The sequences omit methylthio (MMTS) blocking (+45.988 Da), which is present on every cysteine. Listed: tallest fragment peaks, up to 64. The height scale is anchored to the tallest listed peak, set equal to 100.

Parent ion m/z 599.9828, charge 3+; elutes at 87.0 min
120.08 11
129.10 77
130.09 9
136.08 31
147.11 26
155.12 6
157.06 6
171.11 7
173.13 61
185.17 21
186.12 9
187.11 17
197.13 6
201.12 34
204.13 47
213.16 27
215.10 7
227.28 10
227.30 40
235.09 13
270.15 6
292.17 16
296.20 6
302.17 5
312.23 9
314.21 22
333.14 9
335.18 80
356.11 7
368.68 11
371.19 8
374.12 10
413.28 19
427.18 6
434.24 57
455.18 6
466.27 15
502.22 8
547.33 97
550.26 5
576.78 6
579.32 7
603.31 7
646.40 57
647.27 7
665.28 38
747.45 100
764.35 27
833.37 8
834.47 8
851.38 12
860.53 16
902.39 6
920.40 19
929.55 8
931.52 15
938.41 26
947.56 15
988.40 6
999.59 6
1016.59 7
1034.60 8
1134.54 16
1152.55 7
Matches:
1) YKEEDVSSLTVLVMGK (prob. 99%)
Modifications: none
Elemental formula: C79H132N18O27S
Calculated mass: 1796.9230 Da
Mass error: +2.0 ppm
Explained intensity: 84%
Source protein: Translocase of chloroplast 34, chloroplastic (TOC34, Q38906)
Taxon: Arabidopsis thaliana
Order not fixed by the main ion series: Y1-K2
Peak annotations: 747.45 y7; 547.33 y5; 335.18 y3; 129.10 y1-18; 173.13 int SL-28; 434.24 y4; 646.40 y6; 204.13 y2; 665.28 b5; 201.12 int SL; 136.08 Y immonium; 764.35 b6; 213.16 int VL; 938.41 b8; 147.11 y1; 314.21 int LTV; 185.17 int VL-28; 920.40 b8-18; 413.28 int TVLV; 187.11 y2-17; 292.17 b2; 860.53 y8; 1134.54 b10-18; 947.56 y9; 851.38 b7; 374.12 int EED; 312.23 int VLV; 186.12 y2-18; 130.09 y1-17; 333.14 b5(2+); 833.37 b7-18; 929.55 y9-18; 502.22 int KEED; 1034.60 y10; 647.27 b5-18; 1016.59 y10-18; 1152.55 b10; 356.11 int EED-18; 215.10 int DV; 576.78 b10(2+); 296.20 int LTV-18; 550.26 b4; 302.17 int SLT

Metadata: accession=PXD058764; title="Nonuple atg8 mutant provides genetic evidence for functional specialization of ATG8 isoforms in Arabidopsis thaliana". Species: Arabidopsis thaliana. The study tests whether the nine ATG8 isoforms of Arabidopsis thaliana have specialised functions, using a nonuple atg8 mutant complemented with single isoforms. Proximity labelling proteomics (TurboID fused to ATG8A or ATG8H, with TurboID alone as control) in seedlings under nitrogen starvation or control medium identifies isoform-specific interactors. Sample details: strain: Col-0; material: seedlings, 7-day-old; extract: streptavidin pull-down of biotinylated proteins, on-bead trypsin digest. Digestion was done with trypsin. Acquisition details: instrument Orbitrap Exploris 480, fragmentation HCD.